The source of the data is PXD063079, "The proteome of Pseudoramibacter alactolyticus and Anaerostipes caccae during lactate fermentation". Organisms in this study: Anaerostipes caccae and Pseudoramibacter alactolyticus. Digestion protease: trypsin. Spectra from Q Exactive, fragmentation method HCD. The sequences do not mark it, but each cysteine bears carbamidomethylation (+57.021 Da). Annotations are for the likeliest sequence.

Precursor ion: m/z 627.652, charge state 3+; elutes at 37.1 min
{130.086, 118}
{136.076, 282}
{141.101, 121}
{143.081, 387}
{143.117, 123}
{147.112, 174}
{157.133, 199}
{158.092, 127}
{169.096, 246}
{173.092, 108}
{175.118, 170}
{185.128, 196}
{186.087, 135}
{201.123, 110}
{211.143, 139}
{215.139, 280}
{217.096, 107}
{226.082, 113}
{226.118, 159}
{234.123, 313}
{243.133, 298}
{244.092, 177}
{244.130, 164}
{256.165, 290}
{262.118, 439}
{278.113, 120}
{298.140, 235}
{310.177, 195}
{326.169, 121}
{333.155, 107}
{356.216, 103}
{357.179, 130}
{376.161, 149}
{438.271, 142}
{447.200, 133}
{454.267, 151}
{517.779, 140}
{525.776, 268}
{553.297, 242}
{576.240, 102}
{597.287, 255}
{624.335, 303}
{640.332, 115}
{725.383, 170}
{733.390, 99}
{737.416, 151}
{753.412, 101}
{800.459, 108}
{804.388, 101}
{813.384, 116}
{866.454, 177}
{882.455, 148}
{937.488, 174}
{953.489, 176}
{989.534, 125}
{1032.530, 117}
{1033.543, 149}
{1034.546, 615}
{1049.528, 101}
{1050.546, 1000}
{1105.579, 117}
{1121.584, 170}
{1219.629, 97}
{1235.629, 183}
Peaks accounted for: y1 +K = 147.112 | y2 +Y = 310.177 | y3 +K = 438.271 | y4 +D = 553.297 | y5 +A = 624.335 | y6 +L = 737.416 | y7 +E = 866.454 | y8 +A = 937.488 | y9 +P[+15.9949] = 1050.546 | y9++ = 525.776 | y10 +A = 1121.584 | y11 +N = 1235.629 | y14++ +ENF = 813.384 | b2 +AA = 143.081 | b3 +L = 256.165 | y1-NH3 = 130.086 | y9-H2O = 1032.530 | y14-H2O++ = 804.388 | FNA internal = 333.155 | LEN internal = 357.179 | NFN internal = 376.161 | NFNA internal = 447.200 | imm Y = 136.076
Best hit: AALENFNAP[+15.9949]AELADKYK, 50%; none of these, 50%